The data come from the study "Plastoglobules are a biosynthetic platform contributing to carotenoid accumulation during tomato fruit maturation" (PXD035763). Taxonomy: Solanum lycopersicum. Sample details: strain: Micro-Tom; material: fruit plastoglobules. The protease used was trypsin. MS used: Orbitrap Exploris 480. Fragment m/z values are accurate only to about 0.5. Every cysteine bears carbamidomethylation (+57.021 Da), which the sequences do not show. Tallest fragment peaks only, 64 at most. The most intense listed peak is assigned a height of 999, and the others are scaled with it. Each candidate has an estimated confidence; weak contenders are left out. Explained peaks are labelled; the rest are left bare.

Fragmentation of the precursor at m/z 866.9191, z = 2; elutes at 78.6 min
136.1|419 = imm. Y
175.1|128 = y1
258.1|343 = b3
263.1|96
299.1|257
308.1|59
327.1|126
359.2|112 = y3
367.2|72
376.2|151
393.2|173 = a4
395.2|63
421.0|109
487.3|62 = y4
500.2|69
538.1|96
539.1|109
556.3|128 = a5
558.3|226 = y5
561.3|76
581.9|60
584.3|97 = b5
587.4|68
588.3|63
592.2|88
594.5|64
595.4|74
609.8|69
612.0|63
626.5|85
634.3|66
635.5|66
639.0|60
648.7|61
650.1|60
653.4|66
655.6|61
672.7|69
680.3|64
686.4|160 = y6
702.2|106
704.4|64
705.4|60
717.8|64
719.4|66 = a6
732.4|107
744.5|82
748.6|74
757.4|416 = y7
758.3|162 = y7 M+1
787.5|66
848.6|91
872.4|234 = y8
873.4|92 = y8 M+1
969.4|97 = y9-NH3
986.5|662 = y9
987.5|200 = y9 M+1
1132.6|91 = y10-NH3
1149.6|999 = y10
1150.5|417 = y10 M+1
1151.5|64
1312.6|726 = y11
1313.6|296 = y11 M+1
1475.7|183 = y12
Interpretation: SGIYYYNDAQAQLAR, 0.99
Precursor mass error: +1.2 ppm
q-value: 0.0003
Precursor neutral mass: 1731.824 Da
Order not fixed by the main ion series: S1-I3, L13-A14